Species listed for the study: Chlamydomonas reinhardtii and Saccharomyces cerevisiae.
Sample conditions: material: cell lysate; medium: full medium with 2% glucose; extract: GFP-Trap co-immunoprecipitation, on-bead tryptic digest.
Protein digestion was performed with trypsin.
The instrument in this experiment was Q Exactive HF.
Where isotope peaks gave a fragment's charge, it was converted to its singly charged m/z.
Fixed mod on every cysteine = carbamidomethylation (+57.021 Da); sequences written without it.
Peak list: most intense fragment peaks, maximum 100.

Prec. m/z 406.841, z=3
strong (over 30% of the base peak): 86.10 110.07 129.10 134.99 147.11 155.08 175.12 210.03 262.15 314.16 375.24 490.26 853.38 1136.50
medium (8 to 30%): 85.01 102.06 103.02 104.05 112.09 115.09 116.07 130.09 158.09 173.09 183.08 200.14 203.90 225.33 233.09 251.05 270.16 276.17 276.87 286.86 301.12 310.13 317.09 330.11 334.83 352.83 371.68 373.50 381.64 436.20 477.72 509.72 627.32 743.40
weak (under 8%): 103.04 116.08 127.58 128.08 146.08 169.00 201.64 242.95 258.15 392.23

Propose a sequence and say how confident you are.
1. EAM(ox)EDHDLSR, 99%

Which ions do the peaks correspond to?
L/I immonium	86.10
a1	102.06
M immonium	104.05
H immonium	110.07
R-17 immonium	112.09
y1-17	158.09
a2	173.09
y1	175.12
b2-18	183.08
y2	262.15
y5^2+	314.16
b3-18	330.11
y6^2+	371.68
y3	375.24
y7^2+	436.20
y8-64^2+	477.72
y4	490.26
y8^2+	509.72
y5	627.32
y7-18	853.38

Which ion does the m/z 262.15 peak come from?
m/z 262.15 represents y2, namely the last 2 residues (SR), charge 1+.

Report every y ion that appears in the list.
y1, y2, y3, y4, y5, y6, y7 and y8.

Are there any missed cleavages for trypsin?
It has none.

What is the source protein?
Pre-mRNA-splicing factor ATP-dependent RNA helicase PRP43 (PRP43, P53131, Saccharomyces cerevisiae), residues 199 to 208.